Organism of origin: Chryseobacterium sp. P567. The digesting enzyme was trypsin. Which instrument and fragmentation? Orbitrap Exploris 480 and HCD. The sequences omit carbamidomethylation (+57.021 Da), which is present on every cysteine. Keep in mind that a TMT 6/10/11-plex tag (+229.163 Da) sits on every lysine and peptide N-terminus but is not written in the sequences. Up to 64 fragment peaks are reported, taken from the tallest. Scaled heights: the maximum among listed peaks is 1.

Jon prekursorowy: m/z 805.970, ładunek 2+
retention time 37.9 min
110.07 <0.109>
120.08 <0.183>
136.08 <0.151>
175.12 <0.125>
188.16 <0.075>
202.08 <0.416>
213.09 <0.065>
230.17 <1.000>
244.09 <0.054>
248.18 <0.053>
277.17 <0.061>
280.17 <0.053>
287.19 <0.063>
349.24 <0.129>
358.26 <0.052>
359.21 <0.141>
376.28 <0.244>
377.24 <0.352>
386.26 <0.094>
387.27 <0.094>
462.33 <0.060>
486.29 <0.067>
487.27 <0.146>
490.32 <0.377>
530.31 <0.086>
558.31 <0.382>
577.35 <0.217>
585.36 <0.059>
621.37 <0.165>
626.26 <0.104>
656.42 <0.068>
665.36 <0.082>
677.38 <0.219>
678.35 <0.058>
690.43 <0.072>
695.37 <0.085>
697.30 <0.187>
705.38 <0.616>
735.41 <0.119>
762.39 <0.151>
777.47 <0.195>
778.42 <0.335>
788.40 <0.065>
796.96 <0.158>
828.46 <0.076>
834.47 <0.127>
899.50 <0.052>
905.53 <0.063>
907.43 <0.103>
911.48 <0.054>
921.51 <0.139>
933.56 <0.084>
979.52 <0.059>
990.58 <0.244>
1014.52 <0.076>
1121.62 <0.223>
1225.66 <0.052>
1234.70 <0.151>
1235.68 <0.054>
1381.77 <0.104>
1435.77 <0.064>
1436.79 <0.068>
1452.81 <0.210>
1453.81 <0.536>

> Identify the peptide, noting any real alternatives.
FLMGGVSISNK - 0.99

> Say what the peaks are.
376.28 (y1), 577.35 (y3), 690.43 (y4), 777.47 (y5), 933.56 (y7), 990.58 (y8), 1234.70 (y10), 377.24 (b1), 490.32 (b2), 621.37 (b3), 735.41 (b5), 834.47 (b6), 921.51 (b7), 1121.62 (b9), 358.26 (y1-H2O), 349.24 (a1), 462.33 (a2), 796.96 (precursor-H2O^2), 120.08 (F immonium), 230.17 (cleaved tag)

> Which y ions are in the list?
y1, y3, y4, y5, y7, y8 and y10.

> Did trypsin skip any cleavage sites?
None.